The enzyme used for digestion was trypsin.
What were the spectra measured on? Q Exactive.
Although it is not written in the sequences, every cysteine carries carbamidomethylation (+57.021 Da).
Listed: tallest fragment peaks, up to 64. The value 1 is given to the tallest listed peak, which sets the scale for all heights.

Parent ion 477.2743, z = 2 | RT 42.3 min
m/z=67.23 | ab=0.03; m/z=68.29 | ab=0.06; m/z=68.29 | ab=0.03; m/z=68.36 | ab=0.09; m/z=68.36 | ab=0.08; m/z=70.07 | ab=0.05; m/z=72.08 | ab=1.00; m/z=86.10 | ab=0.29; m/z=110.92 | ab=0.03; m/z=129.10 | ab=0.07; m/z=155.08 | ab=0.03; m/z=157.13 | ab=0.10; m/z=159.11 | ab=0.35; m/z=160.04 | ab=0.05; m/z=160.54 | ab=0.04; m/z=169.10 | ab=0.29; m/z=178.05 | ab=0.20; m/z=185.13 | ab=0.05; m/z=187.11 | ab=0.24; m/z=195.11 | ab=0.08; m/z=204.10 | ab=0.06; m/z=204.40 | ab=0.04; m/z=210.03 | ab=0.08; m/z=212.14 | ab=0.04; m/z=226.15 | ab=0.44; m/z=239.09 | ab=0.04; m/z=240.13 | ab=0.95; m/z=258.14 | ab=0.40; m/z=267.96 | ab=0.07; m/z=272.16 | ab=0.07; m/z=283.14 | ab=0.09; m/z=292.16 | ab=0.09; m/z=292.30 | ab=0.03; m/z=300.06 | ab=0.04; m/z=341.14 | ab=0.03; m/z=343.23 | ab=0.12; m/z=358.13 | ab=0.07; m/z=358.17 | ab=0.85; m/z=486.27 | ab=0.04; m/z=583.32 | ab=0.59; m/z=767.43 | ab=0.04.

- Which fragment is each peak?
  immonium V: 72.08
b3-18: 240.13
y4: 358.17
y6: 583.32
PK internal: 226.15
b3: 258.14
a2: 159.11
immonium L/I: 86.10
b2-18: 169.10
b2: 187.11
AL-28 internal: 157.13
y6^2+: 292.16
PGQ internal: 283.14
SAL internal: 272.16
y2: 204.10
immonium P: 70.07
AL internal: 185.13
y8: 767.43
y5: 486.27
y4-17: 341.14
PG internal: 155.08

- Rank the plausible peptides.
  VSALPKPGQG (high, 99%)